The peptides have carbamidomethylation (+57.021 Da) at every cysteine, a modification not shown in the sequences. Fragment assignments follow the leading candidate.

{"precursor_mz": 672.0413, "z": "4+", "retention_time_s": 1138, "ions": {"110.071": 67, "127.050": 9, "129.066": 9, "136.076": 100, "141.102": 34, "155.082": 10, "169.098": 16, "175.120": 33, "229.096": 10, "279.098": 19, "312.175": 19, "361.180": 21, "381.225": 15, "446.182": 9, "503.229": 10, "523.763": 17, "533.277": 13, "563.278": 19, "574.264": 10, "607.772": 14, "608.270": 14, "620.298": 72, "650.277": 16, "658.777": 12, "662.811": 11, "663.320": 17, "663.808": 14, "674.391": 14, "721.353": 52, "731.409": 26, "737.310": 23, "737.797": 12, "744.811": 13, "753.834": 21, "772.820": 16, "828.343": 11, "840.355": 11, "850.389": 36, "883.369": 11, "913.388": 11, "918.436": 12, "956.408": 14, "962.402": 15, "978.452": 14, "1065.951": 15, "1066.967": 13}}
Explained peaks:
y1 175.12
y2 312.18
y5 563.28
y6 620.30
y7 721.35
y7++ 361.18
y8 850.39
y9 978.45
y14++ 753.83
y20++ 1065.95
b2 169.10
b15++ 658.78
b18++ 772.82
y18-NH3++ 956.41
a2 141.10
PG internal 155.08
Imm-H 110.07
Imm-Y 136.08
Peptide: APGGGGSASDSTYAHGNGYQETGGGHHR (0.90)
Molecular formula: C109H157N39O42
Monoisotopic mass: 2684.1348 Da
Mass error: +0.5 ppm
Explained intensity: 60%
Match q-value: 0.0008
Protein: E3 ubiquitin-protein ligase ZNRF1 (ZNRF1, Q8ND25)
Position in protein: 85-112
Taxon: Homo sapiens
Order not fixed by the main ion series: A1-P2, G3-A8, S9-A14, G16-G18, G24-H26

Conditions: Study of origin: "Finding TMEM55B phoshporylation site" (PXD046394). The sample comes from Homo sapiens. The sample: strain: U2OS; material: cells; genotype: TMEM55B wild type-GFP expression (adenovirus); treatment: sodium arsenite; dose: 300 µM; time: 2 h; extract: GFP pull-down, gel band, chymotrypsin digest. Note that the data were acquired on Orbitrap Fusion Lumos with HCD fragmentation.